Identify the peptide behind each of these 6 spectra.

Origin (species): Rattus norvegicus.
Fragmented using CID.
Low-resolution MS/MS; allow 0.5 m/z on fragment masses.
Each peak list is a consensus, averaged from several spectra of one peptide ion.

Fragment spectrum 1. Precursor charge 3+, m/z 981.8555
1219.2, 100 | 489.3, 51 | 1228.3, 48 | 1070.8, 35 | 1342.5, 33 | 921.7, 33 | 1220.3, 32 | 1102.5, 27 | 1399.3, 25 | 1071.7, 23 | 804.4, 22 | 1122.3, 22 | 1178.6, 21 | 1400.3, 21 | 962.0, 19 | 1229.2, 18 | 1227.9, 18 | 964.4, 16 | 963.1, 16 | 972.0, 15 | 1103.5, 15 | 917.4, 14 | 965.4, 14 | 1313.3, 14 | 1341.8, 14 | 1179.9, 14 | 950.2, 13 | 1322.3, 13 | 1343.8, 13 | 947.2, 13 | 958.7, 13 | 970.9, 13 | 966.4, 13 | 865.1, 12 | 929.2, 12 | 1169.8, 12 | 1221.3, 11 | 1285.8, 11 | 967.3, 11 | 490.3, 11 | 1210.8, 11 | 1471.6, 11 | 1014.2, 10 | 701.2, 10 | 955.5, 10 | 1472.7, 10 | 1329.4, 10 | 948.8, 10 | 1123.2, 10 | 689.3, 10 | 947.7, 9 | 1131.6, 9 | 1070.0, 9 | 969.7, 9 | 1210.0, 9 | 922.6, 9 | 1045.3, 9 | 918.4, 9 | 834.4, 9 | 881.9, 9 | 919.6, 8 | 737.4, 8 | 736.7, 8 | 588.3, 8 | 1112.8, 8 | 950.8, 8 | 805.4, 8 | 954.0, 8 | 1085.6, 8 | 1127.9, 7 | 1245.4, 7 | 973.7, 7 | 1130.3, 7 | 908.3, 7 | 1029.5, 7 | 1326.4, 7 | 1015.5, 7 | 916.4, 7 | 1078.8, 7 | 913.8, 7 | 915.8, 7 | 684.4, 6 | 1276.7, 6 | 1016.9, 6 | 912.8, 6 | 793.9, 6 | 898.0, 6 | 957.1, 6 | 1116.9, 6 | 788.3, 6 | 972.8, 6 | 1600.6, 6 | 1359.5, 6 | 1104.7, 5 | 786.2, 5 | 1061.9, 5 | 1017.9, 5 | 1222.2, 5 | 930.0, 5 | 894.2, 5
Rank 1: NSVSSLLSQLTDLLEQLGQLDTVDLNK (very high, 99%)
Monoisotopic mass: 2942.5448 Da | Backbone bonds with an ion: 18 of 26
Peak annotations: 489.3 [y4], 490.3 [y4 M+1], 588.3 [y5 or b6], 684.4 [b7-NH3], 689.3 [y6], 701.2 [b7], 736.7 [b14++ or y13++], 788.3 [b8], 804.4 [y7], 805.4 [y7 M+1], 865.1 [b16++], 916.4 [b9], 917.4 [y8], 918.4 [y8 M+1], 921.7 [b17++], 950.2 [b18++], 1014.2 [b19++], 1029.5 [b10], 1070.8 [b20++], 1078.8 [y19++], 1085.6 [y10-NH3], 1102.5 [y10], 1103.5 [y10 M+1], 1122.3 [y20++], 1169.8 [b22-H2O++ or y21-H2O++], 1178.6 [y21++ or b22++], 1219.2 [b23-H2O++], 1228.3 [b23++], 1245.4 [b12], 1276.7 [b24-H2O++], 1285.8 [b24++], 1322.3 [y24++], 1342.5 [b25++], 1343.8 [y12], 1399.3 [b26++], 1471.6 [b14]

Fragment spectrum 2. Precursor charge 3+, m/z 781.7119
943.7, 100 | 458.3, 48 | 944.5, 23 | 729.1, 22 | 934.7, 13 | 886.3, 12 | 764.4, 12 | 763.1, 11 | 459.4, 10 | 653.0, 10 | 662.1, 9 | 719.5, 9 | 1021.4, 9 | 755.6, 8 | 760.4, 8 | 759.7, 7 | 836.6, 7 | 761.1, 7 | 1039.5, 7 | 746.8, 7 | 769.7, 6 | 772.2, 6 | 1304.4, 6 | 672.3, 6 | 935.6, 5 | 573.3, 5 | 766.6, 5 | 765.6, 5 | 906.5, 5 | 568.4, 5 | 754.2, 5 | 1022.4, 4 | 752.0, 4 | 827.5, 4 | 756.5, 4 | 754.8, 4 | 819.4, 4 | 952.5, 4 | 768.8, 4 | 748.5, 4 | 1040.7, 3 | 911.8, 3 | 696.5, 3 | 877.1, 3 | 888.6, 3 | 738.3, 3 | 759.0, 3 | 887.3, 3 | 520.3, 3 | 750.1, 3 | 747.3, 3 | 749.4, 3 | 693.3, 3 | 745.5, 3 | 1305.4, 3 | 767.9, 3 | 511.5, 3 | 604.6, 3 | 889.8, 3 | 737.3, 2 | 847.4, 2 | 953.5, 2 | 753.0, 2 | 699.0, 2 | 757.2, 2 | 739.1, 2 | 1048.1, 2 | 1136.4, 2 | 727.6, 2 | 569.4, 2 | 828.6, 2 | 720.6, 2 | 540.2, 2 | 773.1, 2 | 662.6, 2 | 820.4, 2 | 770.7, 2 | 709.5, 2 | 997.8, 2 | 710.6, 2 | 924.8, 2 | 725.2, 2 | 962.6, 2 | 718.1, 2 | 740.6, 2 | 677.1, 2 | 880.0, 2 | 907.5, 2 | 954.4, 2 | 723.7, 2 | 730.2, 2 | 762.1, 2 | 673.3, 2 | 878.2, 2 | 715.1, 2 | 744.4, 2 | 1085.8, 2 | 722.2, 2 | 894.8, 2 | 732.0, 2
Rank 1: RKPSVPDTASPADDSFVDPGER (very high, 99%)
Monoisotopic mass: 2342.1139 Da | Backbone bonds with an ion: 10 of 21
Peak annotations: 458.3 [y4], 459.4 [y4 M+1], 568.4 [b5], 569.4 [b5 M+1], 573.3 [y5], 653.0 [y12++ or b13-H2O++], 662.1 [b13++], 672.3 [y6], 673.3 [y6 M+1], 719.5 [b14++], 763.1 [b15++], 819.4 [y7], 820.4 [y7 M+1], 886.3 [b17++], 934.7 [b18-H2O++], 943.7 [b18++], 952.5 [b9], 953.5 [b9 M+1], 1021.4 [y9], 1022.4 [y9 M+1], 1039.5 [b10], 1040.7 [b10 M+1], 1136.4 [y10]

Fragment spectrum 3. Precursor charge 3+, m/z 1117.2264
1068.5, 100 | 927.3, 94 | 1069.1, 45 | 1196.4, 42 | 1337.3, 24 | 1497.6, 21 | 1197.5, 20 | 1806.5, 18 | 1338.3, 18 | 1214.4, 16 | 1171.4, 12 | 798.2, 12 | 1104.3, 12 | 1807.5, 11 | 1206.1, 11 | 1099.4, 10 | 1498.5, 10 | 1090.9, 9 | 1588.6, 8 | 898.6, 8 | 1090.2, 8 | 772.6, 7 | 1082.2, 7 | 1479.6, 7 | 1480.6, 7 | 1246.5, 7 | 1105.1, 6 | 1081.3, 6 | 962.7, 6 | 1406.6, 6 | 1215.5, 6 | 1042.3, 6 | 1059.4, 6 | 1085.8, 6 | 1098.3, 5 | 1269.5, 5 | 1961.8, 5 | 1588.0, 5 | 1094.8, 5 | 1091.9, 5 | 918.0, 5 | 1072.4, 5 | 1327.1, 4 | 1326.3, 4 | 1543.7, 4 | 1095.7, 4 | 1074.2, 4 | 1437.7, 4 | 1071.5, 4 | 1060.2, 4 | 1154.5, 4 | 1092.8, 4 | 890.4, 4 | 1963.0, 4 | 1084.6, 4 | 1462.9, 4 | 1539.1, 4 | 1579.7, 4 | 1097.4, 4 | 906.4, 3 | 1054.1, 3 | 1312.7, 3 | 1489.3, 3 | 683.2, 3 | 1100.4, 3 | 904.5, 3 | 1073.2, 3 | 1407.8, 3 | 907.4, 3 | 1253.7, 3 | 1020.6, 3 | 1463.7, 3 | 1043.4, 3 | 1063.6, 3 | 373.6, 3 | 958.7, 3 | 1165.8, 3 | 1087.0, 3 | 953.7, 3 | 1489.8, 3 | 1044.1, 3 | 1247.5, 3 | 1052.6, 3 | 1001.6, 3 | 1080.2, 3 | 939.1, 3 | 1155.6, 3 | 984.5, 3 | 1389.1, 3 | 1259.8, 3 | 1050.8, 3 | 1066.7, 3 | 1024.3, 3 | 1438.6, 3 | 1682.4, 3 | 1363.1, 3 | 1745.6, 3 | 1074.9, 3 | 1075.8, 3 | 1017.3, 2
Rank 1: Q[Gln->pyro-Glu]SLILSTSQTTAPDAPPDPTVDQVDDTSIVVR (high, 90%)
Monoisotopic mass: 3348.6573 Da | Backbone bonds with an ion: 12 of 31 | Source protein: Fibronectin (Fn1, P04937)
Peak annotations: 798.2 [b16++], 927.3 [y17++], 1042.3 [b10], 1068.5 [y20++], 1104.3 [y21++], 1154.5 [y22++], 1214.4 [b12], 1215.5 [b12 M+1], 1246.5 [y11], 1247.5 [y11 M+1], 1312.7 [y25++], 1363.1 [y26++], 1389.1 [b27++], 1406.6 [y27++], 1479.6 [b15-H2O], 1497.6 [b15], 1498.5 [b15 M+1], 1543.7 [y14], 1588.6 [b31++], 1806.5 [b18], 1807.5 [b18 M+1]

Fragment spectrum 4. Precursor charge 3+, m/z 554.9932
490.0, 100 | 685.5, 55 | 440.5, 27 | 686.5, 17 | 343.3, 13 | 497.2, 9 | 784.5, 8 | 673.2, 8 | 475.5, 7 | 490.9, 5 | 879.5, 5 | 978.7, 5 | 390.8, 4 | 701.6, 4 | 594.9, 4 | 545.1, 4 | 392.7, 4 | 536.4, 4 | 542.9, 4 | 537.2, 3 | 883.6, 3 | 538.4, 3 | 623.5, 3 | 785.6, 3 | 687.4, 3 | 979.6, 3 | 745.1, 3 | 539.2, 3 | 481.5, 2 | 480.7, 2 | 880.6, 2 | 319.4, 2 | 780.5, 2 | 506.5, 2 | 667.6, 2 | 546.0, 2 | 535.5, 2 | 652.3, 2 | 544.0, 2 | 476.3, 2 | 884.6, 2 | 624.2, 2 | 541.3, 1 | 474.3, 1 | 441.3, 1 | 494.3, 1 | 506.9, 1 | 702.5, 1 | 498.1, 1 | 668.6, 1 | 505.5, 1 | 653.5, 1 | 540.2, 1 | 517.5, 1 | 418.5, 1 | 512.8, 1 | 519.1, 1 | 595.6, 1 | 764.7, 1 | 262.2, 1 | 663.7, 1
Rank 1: RLPGDIQVVPIGVGSR (very high, 99%)
Monoisotopic mass: 1661.9577 Da | Backbone bonds with an ion: 8 of 15 | Source protein: von Willebrand factor (Vwf, Q62935)
Peak annotations: 343.3 [y7++], 390.8 [b7++], 440.5 [b8++], 490.0 [b9++], 506.5 [y10++], 594.9 [b11++], 623.5 [b12++], 673.2 [b13++], 685.5 [y7], 686.5 [y7 M+1], 701.6 [b14++], 780.5 [b7], 784.5 [y8], 785.6 [y8 M+1], 879.5 [b8], 880.6 [b8 M+1], 883.6 [y9], 884.6 [y9 M+1], 978.7 [b9], 979.6 [b9 M+1]

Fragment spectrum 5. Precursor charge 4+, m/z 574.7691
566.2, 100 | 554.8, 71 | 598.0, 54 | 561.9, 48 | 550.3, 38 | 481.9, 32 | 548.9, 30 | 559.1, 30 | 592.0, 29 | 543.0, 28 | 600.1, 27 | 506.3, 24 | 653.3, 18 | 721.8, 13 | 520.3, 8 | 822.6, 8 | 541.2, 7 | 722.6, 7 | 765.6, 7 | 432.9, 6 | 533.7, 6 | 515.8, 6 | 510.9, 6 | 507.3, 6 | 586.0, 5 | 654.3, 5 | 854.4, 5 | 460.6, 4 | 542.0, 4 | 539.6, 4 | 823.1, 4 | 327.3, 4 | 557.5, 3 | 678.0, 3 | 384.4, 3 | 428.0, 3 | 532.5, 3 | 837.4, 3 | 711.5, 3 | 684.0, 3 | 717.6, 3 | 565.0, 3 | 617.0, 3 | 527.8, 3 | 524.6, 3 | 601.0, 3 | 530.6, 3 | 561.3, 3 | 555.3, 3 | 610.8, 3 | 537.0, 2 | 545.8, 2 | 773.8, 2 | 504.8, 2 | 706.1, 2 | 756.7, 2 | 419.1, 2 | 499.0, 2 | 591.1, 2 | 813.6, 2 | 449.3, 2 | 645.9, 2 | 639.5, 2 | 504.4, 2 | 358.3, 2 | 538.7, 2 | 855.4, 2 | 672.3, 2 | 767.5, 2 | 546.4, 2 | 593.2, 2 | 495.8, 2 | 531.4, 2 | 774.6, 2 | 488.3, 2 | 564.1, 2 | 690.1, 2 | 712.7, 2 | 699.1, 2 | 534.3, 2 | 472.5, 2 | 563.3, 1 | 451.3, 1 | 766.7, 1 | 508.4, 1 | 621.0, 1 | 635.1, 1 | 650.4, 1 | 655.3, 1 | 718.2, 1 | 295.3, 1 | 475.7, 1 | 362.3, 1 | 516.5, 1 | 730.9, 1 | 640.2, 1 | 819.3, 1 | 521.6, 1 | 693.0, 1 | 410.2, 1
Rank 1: SDKKPDREEIPM[Oxidation]SNM[Oxidation]GSNTK (very high, 99%)
Monoisotopic mass: 2295.0471 Da | Backbone bonds with an ion: 5 of 19
Peak annotations: 449.3 [y4], 481.9 [b12+++], 506.3 [y5], 507.3 [y5 M+1], 548.9 [b14+++], 600.1 [b10++], 653.3 [y6], 721.8 [b12++], 854.4 [y8], 855.4 [y8 M+1]

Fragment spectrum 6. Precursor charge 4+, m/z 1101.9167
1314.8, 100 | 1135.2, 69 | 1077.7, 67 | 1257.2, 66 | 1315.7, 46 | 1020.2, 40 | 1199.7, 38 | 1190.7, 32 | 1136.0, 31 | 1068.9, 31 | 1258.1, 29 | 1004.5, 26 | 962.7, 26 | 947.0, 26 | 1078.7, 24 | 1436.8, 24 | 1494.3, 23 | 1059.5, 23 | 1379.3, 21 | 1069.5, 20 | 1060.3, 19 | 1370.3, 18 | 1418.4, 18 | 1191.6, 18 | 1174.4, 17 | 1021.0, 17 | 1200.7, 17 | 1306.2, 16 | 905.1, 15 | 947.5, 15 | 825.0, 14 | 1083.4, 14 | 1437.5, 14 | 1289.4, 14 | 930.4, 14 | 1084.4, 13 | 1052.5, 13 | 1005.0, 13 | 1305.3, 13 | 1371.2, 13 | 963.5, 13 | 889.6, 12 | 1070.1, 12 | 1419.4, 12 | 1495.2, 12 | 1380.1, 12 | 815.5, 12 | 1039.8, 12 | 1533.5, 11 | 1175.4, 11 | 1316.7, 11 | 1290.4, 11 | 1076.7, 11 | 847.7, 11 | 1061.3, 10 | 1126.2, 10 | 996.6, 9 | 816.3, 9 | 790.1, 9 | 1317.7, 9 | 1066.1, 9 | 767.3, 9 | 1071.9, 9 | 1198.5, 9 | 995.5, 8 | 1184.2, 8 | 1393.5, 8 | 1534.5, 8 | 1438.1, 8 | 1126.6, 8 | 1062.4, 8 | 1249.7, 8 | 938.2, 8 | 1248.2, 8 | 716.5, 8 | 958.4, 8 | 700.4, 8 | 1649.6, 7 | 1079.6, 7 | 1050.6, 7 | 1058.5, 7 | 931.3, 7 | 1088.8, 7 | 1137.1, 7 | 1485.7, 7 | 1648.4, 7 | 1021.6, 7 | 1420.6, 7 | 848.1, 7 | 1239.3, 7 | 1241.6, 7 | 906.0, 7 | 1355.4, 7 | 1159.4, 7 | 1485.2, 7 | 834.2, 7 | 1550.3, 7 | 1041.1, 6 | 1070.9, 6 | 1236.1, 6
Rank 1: VKLDEDDDEDDEDDEDDEDDDDDDFDEEETEEKVPVK (very high, 99%)
Monoisotopic mass: 4403.6376 Da | Backbone bonds with an ion: 17 of 36 | Source protein: Nucleophosmin (Npm1, P13084)
Peak annotations: 700.4 [b6], 716.5 [y12++], 767.3 [b13++], 825.0 [b14++], 905.1 [y15++], 930.4 [b8], 931.3 [b8 M+1], 947.0 [b16++], 996.6 [y25+++], 1004.5 [b17++], 1020.2 [y17++], 1058.5 [y9], 1059.5 [b9], 1060.3 [b9 M+1], 1068.9 [b18++], 1077.7 [y18++ or y27+++], 1135.2 [y19++], 1174.4 [b10], 1175.4 [b10 M+1], 1184.2 [b20++], 1199.7 [y20++], 1241.6 [b21++], 1257.2 [y21++], 1289.4 [b11], 1290.4 [b11 M+1], 1314.8 [y22++], 1379.3 [y23++], 1418.4 [b12], 1419.4 [b12 M+1], 1436.8 [y24++], 1494.3 [y25++], 1533.5 [b13], 1534.5 [b13 M+1], 1648.4 [b14], 1649.6 [b14 M+1]